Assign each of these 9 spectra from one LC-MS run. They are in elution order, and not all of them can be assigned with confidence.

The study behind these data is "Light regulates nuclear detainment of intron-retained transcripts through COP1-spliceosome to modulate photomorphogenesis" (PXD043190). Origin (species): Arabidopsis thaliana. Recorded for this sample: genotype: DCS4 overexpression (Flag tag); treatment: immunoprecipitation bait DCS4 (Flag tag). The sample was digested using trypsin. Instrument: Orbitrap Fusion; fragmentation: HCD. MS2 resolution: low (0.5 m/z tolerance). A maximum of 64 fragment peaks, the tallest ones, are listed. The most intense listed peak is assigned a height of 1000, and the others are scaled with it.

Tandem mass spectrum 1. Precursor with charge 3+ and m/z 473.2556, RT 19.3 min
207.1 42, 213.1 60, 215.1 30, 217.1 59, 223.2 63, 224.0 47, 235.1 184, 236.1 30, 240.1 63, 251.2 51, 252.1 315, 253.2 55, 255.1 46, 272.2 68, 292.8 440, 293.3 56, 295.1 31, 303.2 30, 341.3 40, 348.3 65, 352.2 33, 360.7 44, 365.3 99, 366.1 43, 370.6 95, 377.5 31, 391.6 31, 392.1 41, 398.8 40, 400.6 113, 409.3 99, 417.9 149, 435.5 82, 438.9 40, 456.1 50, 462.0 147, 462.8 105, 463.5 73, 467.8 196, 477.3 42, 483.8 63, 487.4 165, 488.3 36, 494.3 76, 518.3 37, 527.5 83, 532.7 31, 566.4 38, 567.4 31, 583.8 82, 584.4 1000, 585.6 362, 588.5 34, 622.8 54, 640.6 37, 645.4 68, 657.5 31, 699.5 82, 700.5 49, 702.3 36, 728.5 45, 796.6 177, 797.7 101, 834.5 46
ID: NHLEKPDPSKPR
Certainty: 0.99
Runners-up: none
Identified fragments:
b2 252.1
y2 272.2
y5^2 292.8
b3 365.3
b7^2 417.9
y11^3 435.5
b4-17 477.3
y4 487.4
y4 M+1 488.3
b4 494.3
y9^2 527.5
y5-18 566.4
y10^2 583.8
y5 584.4
y5 M+1 585.6
y6 699.5
y6 M+1 700.5
y7 796.6
y7 M+1 797.7
b7 834.5

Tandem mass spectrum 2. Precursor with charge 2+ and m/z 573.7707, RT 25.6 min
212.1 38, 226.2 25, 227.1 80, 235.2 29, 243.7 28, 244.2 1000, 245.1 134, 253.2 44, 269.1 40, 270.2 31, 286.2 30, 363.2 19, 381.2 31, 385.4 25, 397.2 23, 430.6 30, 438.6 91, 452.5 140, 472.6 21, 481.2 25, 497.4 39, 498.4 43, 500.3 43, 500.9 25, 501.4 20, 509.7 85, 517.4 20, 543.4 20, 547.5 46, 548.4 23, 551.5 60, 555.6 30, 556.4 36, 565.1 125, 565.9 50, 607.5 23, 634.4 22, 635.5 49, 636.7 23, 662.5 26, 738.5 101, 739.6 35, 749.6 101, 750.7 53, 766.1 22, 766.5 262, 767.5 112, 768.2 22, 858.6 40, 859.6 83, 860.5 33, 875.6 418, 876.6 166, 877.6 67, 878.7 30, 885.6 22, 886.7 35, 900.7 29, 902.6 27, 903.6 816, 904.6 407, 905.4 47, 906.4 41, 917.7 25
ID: IRDSYMHPQ
Certainty: 0.99
Runners-up: none
Identified fragments:
y2-17 227.1
y2 244.2
b2-17 253.2
y3-18 363.2
y3 381.2
b3 385.4
b7^2 452.5
precursor-18^2 565.1
b5 635.5
b5 M+1 636.7
a6 738.5
b6-17 749.6
b6-17 M+1 750.7
b6 766.5
b6 M+1 767.5
y7-18 859.6
b7-18 885.6
b7 903.6
b7 M+1 904.6

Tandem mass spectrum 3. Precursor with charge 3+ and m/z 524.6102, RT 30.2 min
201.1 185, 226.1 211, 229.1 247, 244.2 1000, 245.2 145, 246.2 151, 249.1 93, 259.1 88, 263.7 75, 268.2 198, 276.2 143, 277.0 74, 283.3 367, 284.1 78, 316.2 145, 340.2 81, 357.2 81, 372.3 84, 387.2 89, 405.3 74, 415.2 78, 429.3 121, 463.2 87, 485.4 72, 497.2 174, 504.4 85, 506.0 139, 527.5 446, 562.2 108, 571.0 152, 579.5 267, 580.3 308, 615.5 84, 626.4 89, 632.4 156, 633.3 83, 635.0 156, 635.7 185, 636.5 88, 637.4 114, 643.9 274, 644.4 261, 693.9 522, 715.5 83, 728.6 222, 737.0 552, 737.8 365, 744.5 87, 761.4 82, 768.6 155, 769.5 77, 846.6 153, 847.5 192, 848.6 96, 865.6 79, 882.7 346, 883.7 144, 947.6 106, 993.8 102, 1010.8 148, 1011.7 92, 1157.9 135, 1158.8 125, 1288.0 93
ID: VSVEFQNNQPGKPK
Certainty: 0.99
Runners-up: none
Identified fragments:
y2 244.2
y5^2 263.7
y3 372.3
b4 415.2
y4 429.3
y9^2 506.0
b5 562.2
y10^2 579.5
y6-17 637.4
y11^2 643.9
y13^2 737.0
y7 768.6
y7 M+1 769.5
y8-17 865.6
y8 882.7
y8 M+1 883.7
y9 1010.8
y9 M+1 1011.7
y10 1157.9

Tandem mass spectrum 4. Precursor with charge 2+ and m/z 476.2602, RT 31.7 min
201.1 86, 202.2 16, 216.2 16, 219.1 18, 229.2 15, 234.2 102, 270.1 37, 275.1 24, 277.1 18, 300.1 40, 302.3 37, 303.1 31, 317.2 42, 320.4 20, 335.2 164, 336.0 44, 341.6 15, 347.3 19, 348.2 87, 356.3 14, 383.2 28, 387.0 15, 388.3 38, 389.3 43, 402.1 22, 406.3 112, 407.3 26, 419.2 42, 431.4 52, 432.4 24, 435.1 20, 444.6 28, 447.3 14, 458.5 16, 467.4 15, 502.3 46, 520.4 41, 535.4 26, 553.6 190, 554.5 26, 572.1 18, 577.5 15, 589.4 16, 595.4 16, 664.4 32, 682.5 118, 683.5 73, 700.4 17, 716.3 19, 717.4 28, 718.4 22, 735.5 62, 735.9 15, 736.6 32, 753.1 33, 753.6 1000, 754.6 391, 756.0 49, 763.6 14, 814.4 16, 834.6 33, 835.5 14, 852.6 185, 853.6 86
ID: VVAEFATSK
Certainty: 0.99
Runners-up: none
Identified fragments:
y2 234.2
y3-18 317.2
y3 335.2
y4-18 388.3
y4-17 389.3
y4 406.3
y4 M+1 407.3
y5-18 535.4
y5 553.6
y5 M+1 554.5
y6-18 664.4
y6 682.5
y7-18 735.5
y7 753.6
y7 M+1 754.6
y8-18 834.6
y8-18 M+1 835.5
y8 852.6
y8 M+1 853.6

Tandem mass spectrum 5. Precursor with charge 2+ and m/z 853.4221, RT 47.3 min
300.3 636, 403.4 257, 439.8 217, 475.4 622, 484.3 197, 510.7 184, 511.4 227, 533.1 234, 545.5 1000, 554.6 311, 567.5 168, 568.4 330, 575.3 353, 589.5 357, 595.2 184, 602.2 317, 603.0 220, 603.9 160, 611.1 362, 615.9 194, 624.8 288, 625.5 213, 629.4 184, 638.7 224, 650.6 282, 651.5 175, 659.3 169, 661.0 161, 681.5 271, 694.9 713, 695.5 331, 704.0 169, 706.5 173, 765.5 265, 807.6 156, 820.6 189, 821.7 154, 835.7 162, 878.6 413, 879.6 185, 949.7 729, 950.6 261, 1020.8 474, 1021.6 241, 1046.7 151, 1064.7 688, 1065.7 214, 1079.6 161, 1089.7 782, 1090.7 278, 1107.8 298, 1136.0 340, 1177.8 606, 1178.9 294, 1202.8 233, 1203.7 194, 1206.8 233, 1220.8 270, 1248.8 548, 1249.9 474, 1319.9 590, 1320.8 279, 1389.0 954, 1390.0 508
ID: IGEPGQTHEDLAASLPA
Certainty: 0.90
Runners-up: none
Identified fragments:
b3 or y3 300.3
b9^2 475.4
b10^2 533.1
b11^2 589.5
y14^2 or b14^2 704.0
b8 820.6
b9 949.7
b9 M+1 950.6
b10-18 1046.7
b10 1064.7
b10 M+1 1065.7
b11 1177.8
b11 M+1 1178.9
a12 1220.8
b12 1248.8
b12 M+1 1249.9
b13 1319.9
b13 M+1 1320.8

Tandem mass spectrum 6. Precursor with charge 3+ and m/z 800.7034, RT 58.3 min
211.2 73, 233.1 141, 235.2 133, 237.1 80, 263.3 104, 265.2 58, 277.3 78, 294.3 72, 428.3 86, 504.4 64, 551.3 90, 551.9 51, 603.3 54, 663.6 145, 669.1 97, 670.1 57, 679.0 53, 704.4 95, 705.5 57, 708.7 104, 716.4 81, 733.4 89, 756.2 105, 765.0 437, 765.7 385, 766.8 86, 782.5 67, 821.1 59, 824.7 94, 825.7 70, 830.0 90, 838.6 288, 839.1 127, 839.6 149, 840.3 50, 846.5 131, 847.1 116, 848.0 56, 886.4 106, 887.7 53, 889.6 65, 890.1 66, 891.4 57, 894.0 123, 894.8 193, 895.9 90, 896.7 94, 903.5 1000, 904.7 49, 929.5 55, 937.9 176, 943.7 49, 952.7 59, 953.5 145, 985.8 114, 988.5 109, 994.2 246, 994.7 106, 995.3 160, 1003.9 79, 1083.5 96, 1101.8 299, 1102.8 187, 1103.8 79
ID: LPDSFRPSSNPGTGDFEVTYVD
Certainty: 0.90
Runners-up: none
Identified fragments:
b2 211.2
y2 233.1
b10^2 551.3
b13^2 679.0
b6 716.4
b15^2 765.0
b16^2 838.6
b17-18^2 894.0
b18^2 952.7
b19-18^2 or y18^2 994.2
b10-18 1083.5

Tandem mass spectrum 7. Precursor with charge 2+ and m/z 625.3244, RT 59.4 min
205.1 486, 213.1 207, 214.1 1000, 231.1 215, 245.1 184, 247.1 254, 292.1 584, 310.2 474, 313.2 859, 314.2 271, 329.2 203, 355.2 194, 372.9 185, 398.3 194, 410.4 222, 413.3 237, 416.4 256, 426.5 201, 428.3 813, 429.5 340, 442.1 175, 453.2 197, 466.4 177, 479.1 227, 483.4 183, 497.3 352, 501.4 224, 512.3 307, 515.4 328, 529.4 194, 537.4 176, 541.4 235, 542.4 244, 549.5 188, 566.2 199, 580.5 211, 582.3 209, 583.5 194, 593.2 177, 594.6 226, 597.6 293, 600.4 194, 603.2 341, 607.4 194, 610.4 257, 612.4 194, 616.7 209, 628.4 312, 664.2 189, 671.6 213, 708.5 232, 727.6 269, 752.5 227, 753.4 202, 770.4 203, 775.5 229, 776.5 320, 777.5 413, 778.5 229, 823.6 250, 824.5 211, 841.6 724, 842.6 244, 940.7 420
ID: NVVLGETGAVFGS
Certainty: 0.99
Runners-up: none
Identified fragments:
b2 214.1
y3 310.2
b3 313.2
a4 398.3
b4 426.5
b5-17 466.4
b5 483.4
y6 537.4
b6 612.4
precursor-18^2 616.7
b8-18 752.5
b8 770.4
b9-18 823.6
b9 841.6
b9 M+1 842.6
b10 940.7

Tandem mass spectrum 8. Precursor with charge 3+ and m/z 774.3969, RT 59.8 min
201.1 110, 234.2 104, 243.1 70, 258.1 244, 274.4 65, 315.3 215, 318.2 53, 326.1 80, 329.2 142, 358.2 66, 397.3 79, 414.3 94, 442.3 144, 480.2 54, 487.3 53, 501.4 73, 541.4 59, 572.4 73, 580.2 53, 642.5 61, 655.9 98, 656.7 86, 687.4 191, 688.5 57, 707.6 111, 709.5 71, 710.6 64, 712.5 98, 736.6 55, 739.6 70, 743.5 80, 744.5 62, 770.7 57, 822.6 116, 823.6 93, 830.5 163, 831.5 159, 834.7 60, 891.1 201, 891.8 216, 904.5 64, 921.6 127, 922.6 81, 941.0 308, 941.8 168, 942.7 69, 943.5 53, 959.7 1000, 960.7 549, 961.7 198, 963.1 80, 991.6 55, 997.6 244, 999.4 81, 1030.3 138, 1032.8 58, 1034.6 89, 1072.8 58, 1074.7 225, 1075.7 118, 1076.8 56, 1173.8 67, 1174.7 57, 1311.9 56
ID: AGEALVIEDIHVDPPQAYEVR
Certainty: 0.99
Runners-up: none
Identified fragments:
b3 258.1
y2 274.4
b4 329.2
a5 414.3
b5 442.3
b6 541.4
y11^2 655.9
y12^2 712.5
y15^2 891.1
y8 959.7
y8 M+1 960.7
y18^2 1032.8
y9 1074.7
y9 M+1 1075.7
y10 1173.8
y10 M+1 1174.7

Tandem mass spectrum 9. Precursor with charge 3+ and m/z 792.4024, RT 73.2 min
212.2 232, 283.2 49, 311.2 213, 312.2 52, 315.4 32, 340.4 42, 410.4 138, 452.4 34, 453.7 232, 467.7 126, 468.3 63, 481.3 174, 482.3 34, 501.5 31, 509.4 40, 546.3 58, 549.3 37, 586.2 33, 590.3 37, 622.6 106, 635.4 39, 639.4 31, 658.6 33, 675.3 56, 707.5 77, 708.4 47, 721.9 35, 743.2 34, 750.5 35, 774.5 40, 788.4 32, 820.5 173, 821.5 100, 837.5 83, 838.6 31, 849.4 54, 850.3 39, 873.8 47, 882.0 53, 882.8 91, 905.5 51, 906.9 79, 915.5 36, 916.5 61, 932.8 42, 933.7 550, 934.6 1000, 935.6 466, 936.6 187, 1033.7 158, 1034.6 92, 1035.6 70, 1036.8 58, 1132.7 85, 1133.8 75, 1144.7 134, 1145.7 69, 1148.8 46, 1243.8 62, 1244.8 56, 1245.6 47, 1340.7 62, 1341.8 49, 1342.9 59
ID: HD(-h2o)FVPELIPNVVVPSDMDELK
Certainty: 0.65
Runners-up: HDFVPE(-h2o)LIPNVVVPSDMDELK, 0.20; anything else, 0.15
Localization is not certain.
Identified fragments for the leading candidate:
b8^2 467.7
b4 481.3
b4 M+1 482.3
b11^2 622.6
y5 635.4
b6 707.5
y6 750.5
b7 820.5
b7 M+1 821.5
y7 837.5
y7 M+1 838.6
y8-18 916.5
b8 933.7
y8 934.6
y8 M+1 935.6
y9 1033.7
y9 M+1 1034.6
y10 1132.7
y10 M+1 1133.8
b10 1144.7
b10 M+1 1145.7
b11 1243.8
b11 M+1 1244.8
b12 1342.9